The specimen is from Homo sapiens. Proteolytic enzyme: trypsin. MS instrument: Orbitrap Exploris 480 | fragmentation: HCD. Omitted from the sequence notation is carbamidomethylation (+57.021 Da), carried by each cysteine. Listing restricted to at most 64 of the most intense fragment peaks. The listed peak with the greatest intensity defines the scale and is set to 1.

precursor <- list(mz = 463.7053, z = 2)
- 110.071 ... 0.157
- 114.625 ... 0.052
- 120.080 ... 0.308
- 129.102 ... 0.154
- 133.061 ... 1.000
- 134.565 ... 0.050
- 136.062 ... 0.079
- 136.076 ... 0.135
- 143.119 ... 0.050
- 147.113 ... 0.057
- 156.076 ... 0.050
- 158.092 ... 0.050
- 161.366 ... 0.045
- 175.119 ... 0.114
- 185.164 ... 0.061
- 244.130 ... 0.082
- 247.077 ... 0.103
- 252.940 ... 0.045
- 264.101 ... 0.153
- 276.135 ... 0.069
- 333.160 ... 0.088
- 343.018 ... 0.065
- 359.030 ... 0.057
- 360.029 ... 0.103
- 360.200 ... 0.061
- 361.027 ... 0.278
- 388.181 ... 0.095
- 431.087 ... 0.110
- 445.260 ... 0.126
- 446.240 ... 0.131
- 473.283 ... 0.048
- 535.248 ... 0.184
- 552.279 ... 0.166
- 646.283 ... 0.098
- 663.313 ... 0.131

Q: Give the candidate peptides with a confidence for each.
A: {"KDSGFQMN": 0.99}

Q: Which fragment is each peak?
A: imm(F) = 120.080, y1 = 133.061, b2 = 244.130, y2-NH3 = 247.077, y2 = 264.101, int. FQ = 276.135, b4 = 388.181, b5 = 535.248, b6-NH3 = 646.283, b6 = 663.313

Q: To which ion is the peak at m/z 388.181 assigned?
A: m/z 388.181 = b4; the first 4 residues (KDSG), charge 1+.